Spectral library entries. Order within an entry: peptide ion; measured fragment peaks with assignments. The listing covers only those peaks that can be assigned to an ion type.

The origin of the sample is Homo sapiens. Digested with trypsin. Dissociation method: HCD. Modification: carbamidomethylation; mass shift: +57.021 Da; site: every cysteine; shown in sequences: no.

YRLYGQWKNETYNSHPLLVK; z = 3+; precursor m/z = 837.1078
110.072,17.8 "H immonium"
129.103,100.0 "y1-H2O"
130.087,21.2 "y1-NH3"
136.076,27.9 "Y immonium"
147.114,22.8 "y1"
159.092,47.9 "W immonium"
183.150,19.5 "internal PL-CO"
211.145,27.0 "internal PL"
246.182,19.1 "y2"
303.147,17.0 "b2-NH3"
324.232,20.3 "internal PLL"
359.266,12.6 "y3"
423.296,15.8 "internal PLLV"
569.405,80.9 "y5"
596.316,25.2 "b4"
781.409,81.3 "b6"
793.506,24.1 "y7"
962.441,19.8 "b15-NH3 2+"
967.492,90.9 "b7"
970.967,40.8 "b15 2+"
1070.587,24.9 "y9"
1095.585,47.8 "b8"
1171.648,18.7 "y10"
1414.711,21.0 "y12"
Conf.: 99%